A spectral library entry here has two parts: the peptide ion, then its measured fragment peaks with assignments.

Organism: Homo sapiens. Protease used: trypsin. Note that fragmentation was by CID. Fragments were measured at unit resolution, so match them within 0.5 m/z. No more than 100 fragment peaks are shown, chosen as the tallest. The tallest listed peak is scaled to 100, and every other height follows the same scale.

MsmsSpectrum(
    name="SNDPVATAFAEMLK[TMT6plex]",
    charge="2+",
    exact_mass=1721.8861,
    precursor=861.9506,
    data=[(376.4, 26, "y1"), (489.3, 14, "y2"), (490.5, 8), (584.3, 17, "b6"), (598.3, 12), (620.5, 9, "y3"), (627.3, 9), (667.2, 7, "b7-H2O"), (668.1, 15), (685.4, 10, "b7"), (686.5, 8), (691.6, 8), (695.3, 8), (699.6, 8), (704.0, 29, "y11^2"), (728.7, 9), (740.3, 9), (749.4, 15, "y4"), (753.3, 8), (756.4, 19, "b8"), (760.5, 30), (761.6, 19), (769.2, 10), (772.8, 11), (785.9, 8), (789.3, 10), (791.7, 11), (799.9, 15), (803.7, 13), (805.0, 20), (806.0, 17), (807.7, 8), (810.8, 10), (811.7, 11), (814.6, 27), (816.5, 9), (817.4, 12), (819.7, 26), (820.7, 52, "y5"), (821.7, 17, "y5+i"), (824.0, 12), (825.3, 17), (826.8, 31), (827.4, 11), (828.4, 8), (829.5, 11), (830.8, 16), (831.7, 10), (832.5, 23), (833.4, 20), (835.8, 25), (836.6, 29), (837.6, 18), (838.6, 28), (839.7, 13), (840.7, 42), (841.4, 76), (842.3, 24), (843.3, 17), (844.3, 94), (845.1, 100), (846.1, 12), (847.2, 29), (848.0, 14), (849.2, 70), (850.0, 49), (850.9, 32), (851.7, 14), (852.8, 42, "parent-H2O^2"), (853.6, 82), (873.5, 8), (903.5, 9, "b9"), (904.3, 10), (913.2, 18), (930.1, 7), (956.4, 13), (965.3, 8), (967.7, 41, "y6"), (968.6, 15, "y6+i"), (973.3, 7), (974.4, 8, "b10"), (975.4, 8), (980.6, 8), (1025.1, 8), (1031.7, 9), (1038.6, 33, "y7"), (1039.6, 14, "y7+i"), (1060.6, 13), (1086.8, 9), (1103.7, 13, "b11"), (1105.4, 8), (1139.8, 26, "y8"), (1140.7, 13, "y8+i"), (1163.6, 7), (1208.0, 8), (1210.8, 17, "y9"), (1211.8, 10, "y9+i"), (1331.8, 8), (1347.7, 19, "b13"), (1348.8, 9, "b13+i")]
)
Confidence: 0.99

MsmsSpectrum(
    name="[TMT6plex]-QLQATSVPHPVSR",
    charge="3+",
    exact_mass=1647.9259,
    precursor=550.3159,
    data=[(235.2, 14), (300.3, 5), (325.3, 5), (335.8, 13), (346.8, 22, "y6^2"), (369.2, 3), (376.3, 37), (377.3, 13), (379.4, 12), (386.2, 5), (396.3, 8, "y7^2"), (398.7, 3), (411.8, 43), (412.6, 5), (415.3, 5), (420.9, 20, "b6-H2O^2"), (434.3, 3), (451.2, 5), (458.3, 43, "y4"), (459.3, 10, "y4+i"), (460.3, 4), (462.2, 10), (470.3, 13, "b7-H2O^2"), (471.4, 11), (472.4, 4), (475.6, 4), (476.6, 4), (478.0, 4), (479.3, 4), (480.3, 4), (488.5, 3), (489.3, 9), (490.4, 8), (491.4, 3), (493.5, 5), (496.3, 4), (497.2, 11), (505.4, 4), (506.4, 4), (508.2, 3), (509.2, 5), (510.1, 4), (514.5, 4), (515.4, 8), (516.1, 7), (517.2, 4), (518.0, 10), (519.1, 11), (524.1, 4), (527.8, 4), (528.8, 12), (530.0, 8), (532.4, 27), (533.2, 12), (534.0, 5), (534.9, 3), (535.9, 6), (537.2, 4), (538.1, 4), (538.9, 9), (541.3, 33), (541.9, 20), (543.1, 4), (543.9, 6), (544.5, 16, "parent-H2O^3"), (546.5, 4), (593.1, 3), (594.2, 7), (595.4, 8, "y5"), (596.3, 9, "b9^2"), (597.2, 7), (599.4, 15, "b3"), (600.4, 4, "b3+i"), (602.4, 5), (603.5, 29), (604.4, 8), (607.0, 3), (670.4, 11, "b4"), (671.5, 4, "b4+i"), (689.3, 3), (692.4, 100, "y6"), (693.4, 36, "y6+i"), (694.5, 6), (704.5, 36), (705.4, 9), (707.4, 5), (724.5, 10), (746.6, 5), (775.6, 13), (776.6, 5), (840.5, 22, "b6-H2O"), (841.5, 10, "b6-H2O+i"), (858.5, 14, "b6"), (859.5, 7, "b6+i"), (878.5, 7, "y8"), (888.6, 4), (939.6, 13), (940.5, 7), (957.6, 18, "b7"), (958.5, 9, "b7+i")]
)
Confidence: 0.99